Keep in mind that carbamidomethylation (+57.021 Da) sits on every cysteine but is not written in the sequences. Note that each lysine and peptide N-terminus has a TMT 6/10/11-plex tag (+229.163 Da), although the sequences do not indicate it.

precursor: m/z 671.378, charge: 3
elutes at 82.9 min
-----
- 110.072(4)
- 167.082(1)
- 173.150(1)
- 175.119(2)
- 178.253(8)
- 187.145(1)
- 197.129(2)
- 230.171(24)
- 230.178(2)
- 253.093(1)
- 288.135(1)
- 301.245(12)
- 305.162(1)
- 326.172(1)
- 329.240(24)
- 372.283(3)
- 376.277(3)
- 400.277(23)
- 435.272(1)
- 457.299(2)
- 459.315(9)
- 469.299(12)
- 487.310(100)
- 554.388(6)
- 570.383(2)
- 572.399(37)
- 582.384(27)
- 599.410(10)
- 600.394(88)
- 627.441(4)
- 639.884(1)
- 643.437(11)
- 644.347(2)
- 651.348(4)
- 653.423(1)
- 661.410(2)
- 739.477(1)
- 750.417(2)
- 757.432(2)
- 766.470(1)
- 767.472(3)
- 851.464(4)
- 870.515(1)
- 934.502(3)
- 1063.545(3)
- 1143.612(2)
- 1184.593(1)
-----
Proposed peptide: GELDILASDHAPSTK
Confidence: 0.90
PTMs: only the fixed ones; Matched intensity: 11%; Bonds covered: 6 of 14; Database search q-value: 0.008; Species: Desulfitobacterium hafniense
Assigned peaks: 376.277 y1, 661.410 y4, 644.347 b4, 757.432 b5, 870.515 b6, 1143.612 b9, 459.315 y2-H2O, 110.072 H immonium, 230.171 tag ion

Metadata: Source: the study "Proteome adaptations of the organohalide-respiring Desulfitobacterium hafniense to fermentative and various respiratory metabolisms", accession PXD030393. The sample originates from Desulfitobacterium hafniense DCB-2. Sample details: strain: DCB-2; material: cells; extract: OFF-Gel peptide fraction; fraction: 02. The peptides come from proteins digested with trypsin. Instrument: Orbitrap Fusion Lumos (fragmentation by HCD).